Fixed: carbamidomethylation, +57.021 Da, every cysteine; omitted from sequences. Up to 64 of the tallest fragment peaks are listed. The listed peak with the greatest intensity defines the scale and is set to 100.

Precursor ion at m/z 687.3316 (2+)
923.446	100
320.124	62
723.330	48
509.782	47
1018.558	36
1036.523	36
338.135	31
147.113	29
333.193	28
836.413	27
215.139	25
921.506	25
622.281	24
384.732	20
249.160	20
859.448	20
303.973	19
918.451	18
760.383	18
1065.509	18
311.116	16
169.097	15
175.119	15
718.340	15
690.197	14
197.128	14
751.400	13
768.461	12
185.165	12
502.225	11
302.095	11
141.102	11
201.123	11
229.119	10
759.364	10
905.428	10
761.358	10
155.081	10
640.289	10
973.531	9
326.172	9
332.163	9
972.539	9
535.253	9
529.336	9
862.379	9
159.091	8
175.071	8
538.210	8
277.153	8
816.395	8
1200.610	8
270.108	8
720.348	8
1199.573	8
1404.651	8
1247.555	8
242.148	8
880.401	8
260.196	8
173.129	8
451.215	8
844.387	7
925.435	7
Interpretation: SSYLSLTSSDWK, confident
Modified residues: none; Precursor error: -1.8 ppm; Bond coverage: 9 of 11; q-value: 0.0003; Stretches of unproven order: S9-D10
Ion assignments: 147.113 [y1]; 159.091 [immonium W]; 173.129 [internal LS-CO]; 175.071 [b2]; 197.128 [internal LT-H2O]; 201.123 [internal LS]; 215.139 [internal LT]; 249.160 [internal YL-CO]; 277.153 [internal YL]; 320.124 [b3-H2O]; 333.193 [y2]; 338.135 [b3]; 451.215 [b4]; 535.253 [y4]; 622.281 [y5]; 723.330 [y6]; 836.413 [y7]; 905.428 [y8-H2O]; 923.446 [y8]; 1036.523 [y9]; 1199.573 [y10]

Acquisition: The sample was taken from Bos taurus. Recorded for this sample: material: testes parenchyma. Protease: trypsin. Instrument: Q Exactive; fragmentation: HCD.